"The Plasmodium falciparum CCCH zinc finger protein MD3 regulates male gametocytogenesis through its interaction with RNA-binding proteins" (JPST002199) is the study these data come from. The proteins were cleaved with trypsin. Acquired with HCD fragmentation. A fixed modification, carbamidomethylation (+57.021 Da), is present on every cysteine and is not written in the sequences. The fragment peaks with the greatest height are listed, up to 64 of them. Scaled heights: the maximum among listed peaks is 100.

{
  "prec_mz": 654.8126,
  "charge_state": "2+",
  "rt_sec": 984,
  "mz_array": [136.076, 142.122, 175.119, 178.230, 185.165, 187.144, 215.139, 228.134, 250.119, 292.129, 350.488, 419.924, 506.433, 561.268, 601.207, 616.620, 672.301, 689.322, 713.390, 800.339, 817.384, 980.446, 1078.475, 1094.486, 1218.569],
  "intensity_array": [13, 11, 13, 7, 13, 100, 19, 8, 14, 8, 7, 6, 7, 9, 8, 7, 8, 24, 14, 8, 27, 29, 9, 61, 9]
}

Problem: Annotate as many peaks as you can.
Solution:
Y immonium 136.076
y1 175.119
a2 187.144
b2 215.139
int IN 228.134
int YQ 292.129
y4 561.268
y5-NH3 672.301
y5 689.322
y6 817.384
y7 980.446
y8 1094.486

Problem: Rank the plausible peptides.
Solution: TINYQQEQER
P(correct): 0.99

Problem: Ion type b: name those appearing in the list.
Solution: b2.

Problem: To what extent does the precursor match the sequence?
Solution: Calculated m/z 654.8126 implies an error of 0.0 ppm.